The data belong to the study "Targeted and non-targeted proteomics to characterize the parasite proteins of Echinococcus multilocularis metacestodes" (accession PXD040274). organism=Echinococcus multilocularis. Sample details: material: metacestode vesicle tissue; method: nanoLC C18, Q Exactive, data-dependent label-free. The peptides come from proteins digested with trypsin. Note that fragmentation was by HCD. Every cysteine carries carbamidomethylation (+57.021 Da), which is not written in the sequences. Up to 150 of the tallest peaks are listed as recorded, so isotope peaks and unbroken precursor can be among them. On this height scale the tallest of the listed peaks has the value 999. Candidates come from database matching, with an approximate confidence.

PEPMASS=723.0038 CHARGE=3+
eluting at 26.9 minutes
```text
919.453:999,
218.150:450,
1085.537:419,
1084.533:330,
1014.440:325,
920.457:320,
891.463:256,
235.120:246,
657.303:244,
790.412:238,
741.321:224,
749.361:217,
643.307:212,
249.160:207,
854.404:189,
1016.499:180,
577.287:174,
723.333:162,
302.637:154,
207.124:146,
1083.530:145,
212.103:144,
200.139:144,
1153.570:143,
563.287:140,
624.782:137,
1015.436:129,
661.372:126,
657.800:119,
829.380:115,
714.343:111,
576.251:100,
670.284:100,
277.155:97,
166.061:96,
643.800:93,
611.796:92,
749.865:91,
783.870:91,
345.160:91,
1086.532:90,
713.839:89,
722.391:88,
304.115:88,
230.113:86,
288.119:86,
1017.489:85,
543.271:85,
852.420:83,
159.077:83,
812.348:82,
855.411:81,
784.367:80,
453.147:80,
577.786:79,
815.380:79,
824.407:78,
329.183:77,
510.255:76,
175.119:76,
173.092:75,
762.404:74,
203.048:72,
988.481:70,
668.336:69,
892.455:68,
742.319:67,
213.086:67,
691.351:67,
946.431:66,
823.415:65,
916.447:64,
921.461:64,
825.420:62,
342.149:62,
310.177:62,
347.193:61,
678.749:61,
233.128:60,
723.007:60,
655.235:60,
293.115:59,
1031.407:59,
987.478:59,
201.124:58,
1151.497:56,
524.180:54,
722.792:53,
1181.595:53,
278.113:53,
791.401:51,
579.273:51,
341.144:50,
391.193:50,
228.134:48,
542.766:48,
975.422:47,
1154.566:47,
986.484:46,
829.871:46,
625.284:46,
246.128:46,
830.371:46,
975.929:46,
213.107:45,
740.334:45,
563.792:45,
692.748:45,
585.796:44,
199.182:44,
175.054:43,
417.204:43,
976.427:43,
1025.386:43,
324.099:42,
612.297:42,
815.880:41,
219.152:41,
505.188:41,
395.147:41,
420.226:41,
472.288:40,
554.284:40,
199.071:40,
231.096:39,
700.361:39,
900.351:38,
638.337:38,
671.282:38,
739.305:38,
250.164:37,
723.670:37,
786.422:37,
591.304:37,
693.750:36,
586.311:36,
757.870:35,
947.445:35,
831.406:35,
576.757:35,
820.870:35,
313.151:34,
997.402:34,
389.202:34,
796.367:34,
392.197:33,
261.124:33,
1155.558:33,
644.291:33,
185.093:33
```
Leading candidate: YILRDEEPHCLACYEAK
Confidence: 99%
Also possible: -
Precursor mass error: +1.0 ppm; Share of listed intensity explained: 54%; Cleavages seen: 12 of 16; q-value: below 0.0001; Source protein: Four and A half lim domains (A0A068Y1Z9); Protein positions: 294-310; Species: Echinococcus multilocularis; Stretches of unproven order: Y1-I2, L3-D5, A16-K17
Assigned peaks: 200.139: y2-H2O | 201.124: y2-NH3 | 207.124: int(PH-CO) | 218.150: y2 | 219.152: y2 isotope | 235.120: int(PH) | 249.160: a2 | 250.164: a2 isotope | 277.155: b2 | 293.115: int(YE) | 324.099: int(CY) | 329.183: y3-H2O | 345.160: int(CLA) | 347.193: y3 | 395.147: int(PHC) | 453.147: int(CYE) | 505.188: int(CLAC) | 510.255: y4 | 524.180: int(ACYE) | 576.251: y9^2+ | 576.757: y9^2+ isotope | 577.287: b9^2+ | 577.786: b9^2+ isotope | 579.273: int(PHCLA) | 624.782: y10^2+ | 625.284: y10^2+ isotope | 657.303: b10^2+ | 657.800: b10^2+ isotope | 661.372: b5 | 670.284: y5 | 671.282: y5 isotope | 713.839: b11^2+ | 714.343: b11^2+ isotope | 723.007: precursor^3+ | 739.305: int(PHCLAC) | 741.321: y6 | 742.319: y6 isotope | 749.361: b12^2+ | 749.865: b12^2+ isotope | 790.412: b6 | 820.870: b13-NH3^2+ | 829.380: b13^2+ | 854.404: y7 | 855.411: y7 isotope | 891.463: a7 | 919.453: b7 | 920.457: b7 isotope | 921.461: b7 2nd isotope | 975.422: b15^2+ | 975.929: b15^2+ isotope | 976.427: b15^2+ 2nd isotope | 997.402: y8-NH3 | 1014.440: y8 | 1015.436: y8 isotope | 1016.499: b8 | 1151.497: y9 | 1153.570: b9 | 1154.566: b9 isotope